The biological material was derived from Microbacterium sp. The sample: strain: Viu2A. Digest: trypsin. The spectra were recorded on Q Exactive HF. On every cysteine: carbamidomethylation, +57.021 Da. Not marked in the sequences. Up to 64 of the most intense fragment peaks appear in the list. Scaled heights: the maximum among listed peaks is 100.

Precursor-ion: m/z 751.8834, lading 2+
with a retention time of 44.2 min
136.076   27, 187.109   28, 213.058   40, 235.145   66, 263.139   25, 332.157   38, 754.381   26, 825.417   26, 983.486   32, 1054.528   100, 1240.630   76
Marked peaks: 136.076 imm. Y | 187.109 internal VS | 235.145 a2 | 263.139 b2 | 332.157 b3-18 | 754.381 y6 | 825.417 y7 | 983.486 y9 | 1054.528 y10 | 1240.630 y12
Rank 1: YVSVAGTAEVVHDR (highly likely)
Modified residues: none | Formula: C65H103N19O22 | Monoisotopic mass: 1501.7525 Da | Precursor error: -0.2 ppm | Bonds covered: 5 of 13 | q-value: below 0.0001 | Stretches of unproven order: Y1-V2, S3-V4, G6-T7, E9-R14